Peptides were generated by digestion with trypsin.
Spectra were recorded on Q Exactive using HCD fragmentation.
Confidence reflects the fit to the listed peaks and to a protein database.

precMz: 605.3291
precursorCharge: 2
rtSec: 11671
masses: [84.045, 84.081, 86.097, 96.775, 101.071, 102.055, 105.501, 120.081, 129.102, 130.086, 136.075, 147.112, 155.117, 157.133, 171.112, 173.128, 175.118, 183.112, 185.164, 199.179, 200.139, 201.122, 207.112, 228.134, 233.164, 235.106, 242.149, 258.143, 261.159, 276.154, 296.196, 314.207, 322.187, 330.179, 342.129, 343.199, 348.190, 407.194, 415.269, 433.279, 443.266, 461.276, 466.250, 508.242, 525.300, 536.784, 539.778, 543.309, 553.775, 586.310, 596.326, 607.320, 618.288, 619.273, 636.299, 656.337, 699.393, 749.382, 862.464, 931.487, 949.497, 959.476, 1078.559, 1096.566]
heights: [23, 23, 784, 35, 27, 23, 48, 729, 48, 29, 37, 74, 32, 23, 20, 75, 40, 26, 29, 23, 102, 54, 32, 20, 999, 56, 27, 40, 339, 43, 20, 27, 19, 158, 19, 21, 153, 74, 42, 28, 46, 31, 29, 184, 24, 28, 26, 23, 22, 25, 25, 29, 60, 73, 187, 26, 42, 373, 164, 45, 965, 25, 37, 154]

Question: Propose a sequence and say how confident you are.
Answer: {"LFSLLQTMEK": 0.99}

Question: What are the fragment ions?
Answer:
84.045,imm(E-H2O)
84.081,imm(K-NH3)
86.097,imm(L/I)
101.071,imm(Q)
102.055,imm(E)
120.081,imm(F)
129.102,y1-H2O
130.086,y1-NH3
147.112,y1
173.128,internal SL-CO
183.112,internal SL-H2O
201.122,internal SL
207.112,internal FS-CO
233.164,a2
235.106,internal FS
242.149,internal LQ
258.143,y2-H2O
261.159,b2
276.154,y2
296.196,internal SLL-H2O
314.207,internal SLL
330.179,b3-H2O
343.199,internal LQT
348.190,b3
407.194,y3
433.279,a4
443.266,b4-H2O
461.276,b4
466.250,y8-H2O^2
508.242,y4
539.778,y9-H2O^2
596.326,prec-H2O^2
618.288,y5-H2O
619.273,y5-NH3
636.299,y5
749.382,y6
862.464,y7
931.487,y8-H2O
949.497,y8
1078.559,y9-H2O
1096.566,y9

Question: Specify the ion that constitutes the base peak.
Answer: The peak at m/z 233.164 is a2: the first 2 residues (LF), charge 1+, minus CO.

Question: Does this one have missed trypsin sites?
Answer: None.

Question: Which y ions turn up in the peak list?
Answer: y1, y2, y3, y4, y5, y6, y7, y8 and y9.

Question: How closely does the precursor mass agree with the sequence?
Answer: The m/z should be 605.3310 in theory, so the error is -3.2 ppm.